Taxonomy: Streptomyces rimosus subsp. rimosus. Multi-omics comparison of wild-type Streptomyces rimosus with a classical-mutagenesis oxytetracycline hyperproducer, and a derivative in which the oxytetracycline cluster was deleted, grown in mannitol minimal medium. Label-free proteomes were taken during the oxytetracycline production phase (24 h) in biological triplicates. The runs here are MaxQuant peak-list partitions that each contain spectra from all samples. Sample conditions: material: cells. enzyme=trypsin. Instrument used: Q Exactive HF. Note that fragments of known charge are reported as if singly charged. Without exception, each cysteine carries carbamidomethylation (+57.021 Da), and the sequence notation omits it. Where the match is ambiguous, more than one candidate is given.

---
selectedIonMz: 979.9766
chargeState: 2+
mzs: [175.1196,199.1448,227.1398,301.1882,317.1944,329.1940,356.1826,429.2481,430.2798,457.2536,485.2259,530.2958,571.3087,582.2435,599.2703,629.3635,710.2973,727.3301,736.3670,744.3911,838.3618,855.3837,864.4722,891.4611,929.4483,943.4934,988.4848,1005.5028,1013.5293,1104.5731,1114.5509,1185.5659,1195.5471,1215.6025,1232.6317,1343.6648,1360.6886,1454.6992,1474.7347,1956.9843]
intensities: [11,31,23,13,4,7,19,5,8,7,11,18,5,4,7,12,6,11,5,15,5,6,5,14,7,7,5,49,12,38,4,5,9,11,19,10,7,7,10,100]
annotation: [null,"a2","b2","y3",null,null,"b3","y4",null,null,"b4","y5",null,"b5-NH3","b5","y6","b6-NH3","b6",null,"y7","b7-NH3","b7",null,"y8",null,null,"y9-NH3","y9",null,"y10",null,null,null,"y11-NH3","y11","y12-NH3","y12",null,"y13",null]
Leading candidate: [Delta:H(2)C(2)]-SLEENQQVNFDVTQGPK, favoured
Observed mass: 1957.939 Da